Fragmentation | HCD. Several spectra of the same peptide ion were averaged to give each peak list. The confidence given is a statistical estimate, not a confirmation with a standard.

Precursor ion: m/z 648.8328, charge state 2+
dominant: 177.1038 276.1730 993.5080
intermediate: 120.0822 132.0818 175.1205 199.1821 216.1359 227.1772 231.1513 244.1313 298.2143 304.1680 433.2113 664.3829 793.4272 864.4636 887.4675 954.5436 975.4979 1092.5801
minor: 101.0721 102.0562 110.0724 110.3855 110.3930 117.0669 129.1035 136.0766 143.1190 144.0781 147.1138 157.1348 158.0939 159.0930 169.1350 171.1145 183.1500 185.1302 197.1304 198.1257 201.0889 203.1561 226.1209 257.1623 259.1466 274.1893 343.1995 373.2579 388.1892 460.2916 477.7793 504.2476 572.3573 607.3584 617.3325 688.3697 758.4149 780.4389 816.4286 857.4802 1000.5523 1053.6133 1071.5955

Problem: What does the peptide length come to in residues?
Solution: A total of 11 residues.

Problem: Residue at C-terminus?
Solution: Arginine (R).

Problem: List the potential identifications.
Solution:
#1 [Carbamidomethyl]-FVEAEGFSVVR | confident

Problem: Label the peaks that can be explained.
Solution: 175.1205: y1, 274.1893: y2, 373.2579: y3, 460.2916: y4, 607.3584: y5, 664.3829: y6, 793.4272: y7, 864.4636: y8, 993.5080: y9, 1092.5801: y10, 304.1680: b2, 433.2113: b3, 504.2476: b4, 158.0939: y1-NH3, 257.1623: y2-NH3, 975.4979: y9-H2O, 177.1038: a1, 276.1730: a2, 201.0889: internal EA, 102.0562: imm(E), 120.0822: imm(F)

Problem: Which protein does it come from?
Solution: Methionine aminopeptidase (map, P0AE18), residues 156 to 166.